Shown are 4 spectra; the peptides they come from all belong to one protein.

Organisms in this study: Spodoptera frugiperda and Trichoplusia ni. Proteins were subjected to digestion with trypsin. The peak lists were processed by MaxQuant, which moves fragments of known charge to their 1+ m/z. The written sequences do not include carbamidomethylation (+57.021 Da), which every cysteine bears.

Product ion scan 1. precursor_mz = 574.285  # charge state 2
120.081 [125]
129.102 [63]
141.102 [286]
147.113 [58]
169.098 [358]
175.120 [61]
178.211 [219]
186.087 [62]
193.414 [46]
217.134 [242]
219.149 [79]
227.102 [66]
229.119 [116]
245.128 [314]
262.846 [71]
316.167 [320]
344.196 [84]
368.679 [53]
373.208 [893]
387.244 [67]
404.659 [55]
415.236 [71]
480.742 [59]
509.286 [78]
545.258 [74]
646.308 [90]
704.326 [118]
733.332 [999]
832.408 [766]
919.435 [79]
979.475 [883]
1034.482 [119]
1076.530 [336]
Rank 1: APFVSTGDPEK
Estimated probability: 0.99
Other candidates: none close
Annotation:
imm. F 120.081
y1-H2O 129.102
a2 141.102
y1 147.113
b2 169.098
int(PF-CO) 217.134
int(PE) 227.102
int(PF) 245.128
b3 316.167
int(PFV) 344.196
y3 373.208
b4 415.236
y5 545.258
y6 646.308
y7 733.332
y8 832.408
y9 979.475
y10 1076.530

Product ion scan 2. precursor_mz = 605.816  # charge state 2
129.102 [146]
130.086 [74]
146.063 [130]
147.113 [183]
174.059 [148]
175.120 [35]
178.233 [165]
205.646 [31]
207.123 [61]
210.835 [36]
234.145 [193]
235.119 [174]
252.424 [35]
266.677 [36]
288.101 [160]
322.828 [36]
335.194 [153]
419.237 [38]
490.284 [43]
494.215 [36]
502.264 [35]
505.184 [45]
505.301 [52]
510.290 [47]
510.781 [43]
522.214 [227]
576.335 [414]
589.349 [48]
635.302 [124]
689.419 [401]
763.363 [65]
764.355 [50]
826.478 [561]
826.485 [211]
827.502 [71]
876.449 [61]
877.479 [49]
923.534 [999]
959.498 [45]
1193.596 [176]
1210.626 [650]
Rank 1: [Acetyl]-MNPHIAGLTSK
Estimated probability: 0.99
Other candidates: none close
Annotation:
y1-H2O 129.102
y1-NH3 130.086
a1 146.063
y1 147.113
b1 174.059
int(PH-CO) 207.123
y2 234.145
int(PH) 235.119
b2 288.101
y3 335.194
b4-NH3 505.184
y5 505.301
y10-H2O++ 510.290
y10-NH3++ 510.781
b4 522.214
y6 576.335
int(PHIAGL) 589.349
b5 635.302
y7 689.419
b7 763.363
y8 826.478
b8 876.449
y9 923.534
p 1210.626

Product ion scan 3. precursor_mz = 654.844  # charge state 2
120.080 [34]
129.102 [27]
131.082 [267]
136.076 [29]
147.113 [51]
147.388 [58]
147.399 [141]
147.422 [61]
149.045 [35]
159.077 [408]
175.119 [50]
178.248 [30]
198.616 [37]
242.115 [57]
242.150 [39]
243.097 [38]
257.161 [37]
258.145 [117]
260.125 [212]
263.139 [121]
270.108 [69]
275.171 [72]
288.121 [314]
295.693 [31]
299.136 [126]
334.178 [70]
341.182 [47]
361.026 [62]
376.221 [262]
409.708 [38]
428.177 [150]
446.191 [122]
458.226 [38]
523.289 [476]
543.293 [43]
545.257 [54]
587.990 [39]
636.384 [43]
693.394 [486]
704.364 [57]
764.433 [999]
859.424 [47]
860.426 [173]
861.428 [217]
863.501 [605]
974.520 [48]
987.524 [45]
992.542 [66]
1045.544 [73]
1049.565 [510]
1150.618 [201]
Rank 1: SATGEVAGIFTQK
Estimated probability: 0.99
Other candidates: none close
Annotation:
imm. F 120.080
y1-H2O 129.102
a2 131.082
y1 147.113
b2 159.077
b3-H2O 242.115
int(AGI) 242.150
y2-H2O 257.161
y2-NH3 258.145
b3 260.125
int(TGE-H2O) 270.108
y2 275.171
int(TGE) 288.121
b4-H2O 299.136
y3 376.221
b5-H2O 428.177
b5 446.191
y4 523.289
b6 545.257
y6 693.394
y7 764.433
y8 863.501
y9-H2O 974.520
y9 992.542
y10 1049.565
y11 1150.618

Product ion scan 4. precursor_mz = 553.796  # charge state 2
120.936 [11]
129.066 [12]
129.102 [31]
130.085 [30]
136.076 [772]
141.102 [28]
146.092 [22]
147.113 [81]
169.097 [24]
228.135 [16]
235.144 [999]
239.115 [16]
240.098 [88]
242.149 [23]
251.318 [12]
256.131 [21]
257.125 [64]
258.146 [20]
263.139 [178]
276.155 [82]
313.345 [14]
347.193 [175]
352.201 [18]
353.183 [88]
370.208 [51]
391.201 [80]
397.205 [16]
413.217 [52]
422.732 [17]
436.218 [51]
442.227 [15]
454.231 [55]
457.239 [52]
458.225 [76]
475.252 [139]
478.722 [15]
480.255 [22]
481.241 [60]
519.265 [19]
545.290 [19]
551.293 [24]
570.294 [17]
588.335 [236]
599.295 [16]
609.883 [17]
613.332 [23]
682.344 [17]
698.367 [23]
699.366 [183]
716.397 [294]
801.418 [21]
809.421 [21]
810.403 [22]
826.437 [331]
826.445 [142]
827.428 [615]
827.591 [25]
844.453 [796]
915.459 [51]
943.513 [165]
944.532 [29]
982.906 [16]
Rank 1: YVQQLQAEK
Estimated probability: 0.99
Other candidates: none close
Annotation:
y1-H2O 129.102
y1-NH3 130.085
imm. Y 136.076
y1 147.113
int(VQ) 228.135
a2 235.144
int(QL) 242.149
int(QQ) 257.125
y2-H2O 258.146
b2 263.139
y2 276.155
y3 347.193
int(QQL) 370.208
b3 391.201
y7++ 422.732
int(LQAE) 442.227
y4-H2O 457.239
y4-NH3 458.225
y4 475.252
p-NH3++ 545.290
y5 588.335
y6-NH3 699.366
y6 716.397
y7-H2O 826.445
y7-NH3 827.428
y7 844.453
y8 943.513

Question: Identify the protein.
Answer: Eukaryotic translation initiation factor 2A (LOC113492764, A0A7E5VD70, Trichoplusia ni).

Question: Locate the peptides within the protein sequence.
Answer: MNPHIAGLTSK (1-11), SATGEVAGIFTQK (109-121), YVQQLQAEK (156-164), APFVSTGDPEK (508-518).

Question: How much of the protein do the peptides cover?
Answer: Residue count: 44 covered of 568 total (8%).